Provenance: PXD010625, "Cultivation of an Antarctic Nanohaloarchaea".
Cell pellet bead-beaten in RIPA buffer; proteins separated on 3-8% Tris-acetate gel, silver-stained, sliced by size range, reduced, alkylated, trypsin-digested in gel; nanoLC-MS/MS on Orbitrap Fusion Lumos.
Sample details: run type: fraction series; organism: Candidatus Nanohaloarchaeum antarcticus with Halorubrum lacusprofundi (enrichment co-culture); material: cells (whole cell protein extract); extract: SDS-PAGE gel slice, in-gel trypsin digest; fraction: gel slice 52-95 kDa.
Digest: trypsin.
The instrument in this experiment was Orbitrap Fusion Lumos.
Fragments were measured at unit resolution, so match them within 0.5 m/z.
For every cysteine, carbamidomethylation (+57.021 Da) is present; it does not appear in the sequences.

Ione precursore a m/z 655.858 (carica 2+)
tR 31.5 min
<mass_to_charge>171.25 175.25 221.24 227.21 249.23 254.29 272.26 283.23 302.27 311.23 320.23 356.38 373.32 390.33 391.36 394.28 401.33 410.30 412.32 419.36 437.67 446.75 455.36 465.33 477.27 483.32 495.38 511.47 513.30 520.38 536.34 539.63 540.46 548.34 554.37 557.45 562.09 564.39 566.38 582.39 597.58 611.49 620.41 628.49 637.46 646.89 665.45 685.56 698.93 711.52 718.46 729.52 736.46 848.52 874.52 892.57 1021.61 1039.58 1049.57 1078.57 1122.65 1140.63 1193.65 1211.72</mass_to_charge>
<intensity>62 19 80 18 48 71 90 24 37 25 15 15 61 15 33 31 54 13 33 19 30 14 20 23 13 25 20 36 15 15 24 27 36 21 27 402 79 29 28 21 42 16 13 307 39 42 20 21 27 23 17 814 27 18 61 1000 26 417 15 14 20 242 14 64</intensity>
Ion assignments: y1 175.25 | y5 557.45 | y6 628.49 | y7 729.52 | y8 892.57 | y9 1039.58 | y10 1140.63 | y11 1211.72 | b2 171.25 | b3 272.26 | b4 419.36 | b5 582.39 | y5-NH3 540.46 | y7-H2O 711.52 | y8-H2O 874.52 | y9-H2O 1021.61 | y10-H2O 1122.65 | b3-H2O 254.29 | b4-H2O 401.33 | b5-H2O 564.39 | b6-H2O 665.45 | b7-H2O 736.46 | a4 391.36 | a5 554.37 | prec-H2O++ 646.89
Candidate sequences: {"VATFYTAPTAIR": "99%"}
PTMs: none; Calculated mass: 1309.7030 Da; Cleavages seen: 8 of 11; Measured neutral mass: 1309.701 Da; Order not fixed by the main ion series: P8-I11